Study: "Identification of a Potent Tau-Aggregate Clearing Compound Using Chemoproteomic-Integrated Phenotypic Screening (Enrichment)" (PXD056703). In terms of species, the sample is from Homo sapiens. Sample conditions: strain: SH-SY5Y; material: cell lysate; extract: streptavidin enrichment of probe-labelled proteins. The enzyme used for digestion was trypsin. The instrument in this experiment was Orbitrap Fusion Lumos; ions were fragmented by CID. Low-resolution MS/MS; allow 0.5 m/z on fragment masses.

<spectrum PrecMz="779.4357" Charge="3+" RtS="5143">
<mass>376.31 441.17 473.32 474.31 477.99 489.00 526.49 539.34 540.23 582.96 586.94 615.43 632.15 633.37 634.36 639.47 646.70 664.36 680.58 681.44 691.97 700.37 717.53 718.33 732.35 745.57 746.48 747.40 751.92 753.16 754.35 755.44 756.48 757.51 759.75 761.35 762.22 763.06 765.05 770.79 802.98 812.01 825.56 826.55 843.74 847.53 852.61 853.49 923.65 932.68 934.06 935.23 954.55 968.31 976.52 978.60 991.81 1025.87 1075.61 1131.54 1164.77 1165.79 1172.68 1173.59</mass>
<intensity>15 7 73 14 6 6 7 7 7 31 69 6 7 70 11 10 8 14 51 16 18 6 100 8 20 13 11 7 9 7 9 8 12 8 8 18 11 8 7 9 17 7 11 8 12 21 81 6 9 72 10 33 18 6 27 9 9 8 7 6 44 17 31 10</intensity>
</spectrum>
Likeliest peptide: ADPAIK(tmt)EPLPVEDVC(cam)PK(tmt)
Assignment confidence: secure, 99%
Modifications: a TMT 6/10/11-plex tag on K6, carbamidomethylation on C15 and a TMT 6/10/11-plex tag on K17
Monoisotopic mass: 2335.2863 Da
Matched intensity: 72%
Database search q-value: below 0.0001
Species: Homo sapiens
Order taken from the database: A1-D2, P3-A4, P10-V11
Fragment annotation: y1 = 376.31 | y2 = 473.32 | y3 = 633.37 | y4 = 732.35 | y5 = 847.53 | y6 = 976.52 | y6^2 = 489.00 | y8 = 1172.68 | y8^2 = 586.94 | y10^2 = 691.97 | y11^2 = 756.48 | y12^2 = 935.23 | y13^2 = 991.81 | y15^3 = 717.53 | b6 = 825.56 | b7 = 954.55 | b7^2 = 477.99 | b8^2 = 526.49 | b9 = 1164.77 | b9^2 = 582.96 | b12^2 = 745.57 | b13^2 = 802.98 | b14^2 = 852.61 | b15^2 = 932.68 | y3-H2O = 615.43 | b15-H2O^2 = 923.65 | y2+i = 474.31 | y3+i = 634.36 | b9+i = 1165.79 | y8+i = 1173.59